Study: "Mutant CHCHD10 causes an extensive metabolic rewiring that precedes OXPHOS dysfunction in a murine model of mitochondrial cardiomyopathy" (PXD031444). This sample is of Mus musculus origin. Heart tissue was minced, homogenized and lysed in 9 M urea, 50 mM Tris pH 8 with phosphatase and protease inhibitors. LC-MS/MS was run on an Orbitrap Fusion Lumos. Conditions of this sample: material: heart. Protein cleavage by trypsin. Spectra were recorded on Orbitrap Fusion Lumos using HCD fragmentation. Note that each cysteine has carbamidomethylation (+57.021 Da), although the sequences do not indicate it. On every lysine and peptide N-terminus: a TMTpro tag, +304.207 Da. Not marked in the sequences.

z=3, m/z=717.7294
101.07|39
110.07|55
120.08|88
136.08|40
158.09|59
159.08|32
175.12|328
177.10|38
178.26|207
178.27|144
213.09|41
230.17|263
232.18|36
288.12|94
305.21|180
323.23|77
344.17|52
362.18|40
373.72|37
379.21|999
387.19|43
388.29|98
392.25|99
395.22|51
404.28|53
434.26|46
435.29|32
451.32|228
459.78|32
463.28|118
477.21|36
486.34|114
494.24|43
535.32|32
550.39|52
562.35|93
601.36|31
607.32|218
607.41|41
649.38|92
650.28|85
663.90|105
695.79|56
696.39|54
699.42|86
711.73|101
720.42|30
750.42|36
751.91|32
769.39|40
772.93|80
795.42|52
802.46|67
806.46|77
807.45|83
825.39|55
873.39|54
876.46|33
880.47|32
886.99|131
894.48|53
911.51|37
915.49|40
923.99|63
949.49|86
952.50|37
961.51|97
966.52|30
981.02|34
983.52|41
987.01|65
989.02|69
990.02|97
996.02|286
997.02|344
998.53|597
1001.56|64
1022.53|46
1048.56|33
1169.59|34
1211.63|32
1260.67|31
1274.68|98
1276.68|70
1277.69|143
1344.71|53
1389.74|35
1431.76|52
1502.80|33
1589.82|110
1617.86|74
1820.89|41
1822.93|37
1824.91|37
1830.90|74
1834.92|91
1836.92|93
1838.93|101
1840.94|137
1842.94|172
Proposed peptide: SAVSASSKW(+31.99)LDGFR
Posterior probability: 90%
Error: +2.2 ppm; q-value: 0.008; Protein match: Cytochrome b-c1 complex subunit 7 (Uqcrb, Q9D855); Protein positions: 5-18; Observed mass: 2150.166 Da
Fragment ions:
imm. F	120.08
y1-17	158.09
y1	175.12
whole tag	305.21
y3-17	362.18
y3	379.21
b1	392.25
a2	435.29
b2	463.28
y4-17	477.21
y4	494.24
b3	562.35
y5	607.32
b4	649.38
b8^2	663.90
precursor-18^3	711.73
b5	720.42
y10^2	751.91
b9^2	772.93
y11^2	795.42
b6	807.45
y6	825.39
y13^2	880.47
b11^2	886.99
b7	894.48
b12^2	915.49
b13^2	989.02
y8	1344.71
y9	1431.76
y10	1502.80
y11	1589.82